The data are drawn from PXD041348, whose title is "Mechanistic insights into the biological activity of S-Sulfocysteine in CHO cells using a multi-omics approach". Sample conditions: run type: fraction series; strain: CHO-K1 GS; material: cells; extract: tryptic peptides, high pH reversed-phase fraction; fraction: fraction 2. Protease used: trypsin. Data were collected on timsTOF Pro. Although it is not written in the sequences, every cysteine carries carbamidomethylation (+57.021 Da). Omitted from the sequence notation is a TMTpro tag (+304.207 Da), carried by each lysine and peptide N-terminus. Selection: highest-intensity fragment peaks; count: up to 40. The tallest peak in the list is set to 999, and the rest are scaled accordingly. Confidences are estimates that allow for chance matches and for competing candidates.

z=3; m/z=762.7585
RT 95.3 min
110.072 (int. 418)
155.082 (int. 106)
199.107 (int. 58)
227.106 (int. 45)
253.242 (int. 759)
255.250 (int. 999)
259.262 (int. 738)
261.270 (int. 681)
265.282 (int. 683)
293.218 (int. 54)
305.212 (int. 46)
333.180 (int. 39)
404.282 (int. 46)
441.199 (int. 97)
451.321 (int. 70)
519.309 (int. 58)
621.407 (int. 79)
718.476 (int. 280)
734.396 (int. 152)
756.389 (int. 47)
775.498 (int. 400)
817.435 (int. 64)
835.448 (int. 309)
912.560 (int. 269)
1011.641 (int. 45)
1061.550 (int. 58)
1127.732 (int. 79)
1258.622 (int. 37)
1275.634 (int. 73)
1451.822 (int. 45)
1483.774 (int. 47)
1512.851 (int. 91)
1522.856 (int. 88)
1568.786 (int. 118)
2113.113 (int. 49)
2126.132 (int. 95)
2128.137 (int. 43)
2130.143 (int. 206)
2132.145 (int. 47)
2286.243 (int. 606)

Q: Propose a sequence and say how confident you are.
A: VDTNTPEVDVHGPGLK 99%

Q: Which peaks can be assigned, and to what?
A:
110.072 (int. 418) imm. H
155.082 (int. 106) ?
199.107 (int. 58) ?
227.106 (int. 45) ?
253.242 (int. 759) ?
255.250 (int. 999) ?
259.262 (int. 738) ?
261.270 (int. 681) ?
265.282 (int. 683) ?
293.218 (int. 54) ?
305.212 (int. 46) intact tag
333.180 (int. 39) ?
404.282 (int. 46) b1
441.199 (int. 97) internal PEVD
451.321 (int. 70) y1
519.309 (int. 58) b2
621.407 (int. 79) ?
718.476 (int. 280) y4
734.396 (int. 152) b4
756.389 (int. 47) b11++
775.498 (int. 400) y5
817.435 (int. 64) b5-H2O
835.448 (int. 309) b5
912.560 (int. 269) y6
1011.641 (int. 45) y7
1061.550 (int. 58) b7
1127.732 (int. 79) ?
1258.622 (int. 37) b9-NH3
1275.634 (int. 73) b9
1451.822 (int. 45) y11
1483.774 (int. 47) ?
1512.851 (int. 91) ?
1522.856 (int. 88) ?
1568.786 (int. 118) b12
2113.113 (int. 49) ?
2126.132 (int. 95) ?
2128.137 (int. 43) ?
2130.143 (int. 206) ?
2132.145 (int. 47) ?
2286.243 (int. 606) parent

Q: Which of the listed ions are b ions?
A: b1, b2, b4, b5, b7, b9, b11 and b12.